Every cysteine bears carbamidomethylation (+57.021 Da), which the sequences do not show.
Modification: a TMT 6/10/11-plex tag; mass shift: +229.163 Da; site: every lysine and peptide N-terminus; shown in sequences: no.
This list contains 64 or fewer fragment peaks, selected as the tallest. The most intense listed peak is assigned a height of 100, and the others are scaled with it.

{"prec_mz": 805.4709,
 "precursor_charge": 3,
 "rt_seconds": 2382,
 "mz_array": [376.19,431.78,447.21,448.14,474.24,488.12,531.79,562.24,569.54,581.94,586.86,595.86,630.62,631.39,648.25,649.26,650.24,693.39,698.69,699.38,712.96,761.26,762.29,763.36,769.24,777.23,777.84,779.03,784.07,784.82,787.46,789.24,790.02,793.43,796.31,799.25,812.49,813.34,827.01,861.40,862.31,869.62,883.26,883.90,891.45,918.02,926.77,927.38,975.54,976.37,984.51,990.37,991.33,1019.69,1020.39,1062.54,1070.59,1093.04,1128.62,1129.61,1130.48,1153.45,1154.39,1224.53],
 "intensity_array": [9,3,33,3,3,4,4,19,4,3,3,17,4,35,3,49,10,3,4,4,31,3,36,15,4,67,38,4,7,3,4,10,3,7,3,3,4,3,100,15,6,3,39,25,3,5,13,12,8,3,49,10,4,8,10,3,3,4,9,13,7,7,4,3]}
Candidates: {"FKQISQAYEVLSDAK": 0.99}
PTMs: only the fixed ones | Monoisotopic mass: 2413.3825 Da | Intensity explained: 70% | Source protein: DnaJ homolog subfamily A member 1 (DNAJA1, P31689) | Residues: 45-59 | Protein's organism: Homo sapiens | Measured neutral mass: 2413.391 Da
Marked peaks: 827.01 (b10(2+)), 649.26 (y4), 984.51 (b13(2+)), 883.26 (b11(2+)), 777.84 (b9(2+)), 762.29 (y5), 631.39 (b7(2+)), 447.21 (y2), 712.96 (b8(2+)), 562.24 (y3), 595.86 (b6(2+)), 861.40 (y6), 763.36 (y5 13C), 926.77 (b12(2+)), 990.37 (y7), 650.24 (y4 13C), 1020.39 (b14(2+)), 376.19 (y1), 975.54 (b4), 1019.69 (y14(2+)), 1153.45 (y8), 531.79 (b5(2+)), 1154.39 (y8 13C), 991.33 (y7 13C), 976.37 (b4 13C), 448.14 (y2 13C), 1224.53 (y9), 1062.54 (b5)

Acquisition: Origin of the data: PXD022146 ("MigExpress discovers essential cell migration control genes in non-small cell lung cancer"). The sample originates from Homo sapiens. The protease used was trypsin. Fragmentation was carried out by CID, with Orbitrap Fusion Lumos as the instrument. Fragments were measured at unit resolution, so match them within 0.5 m/z.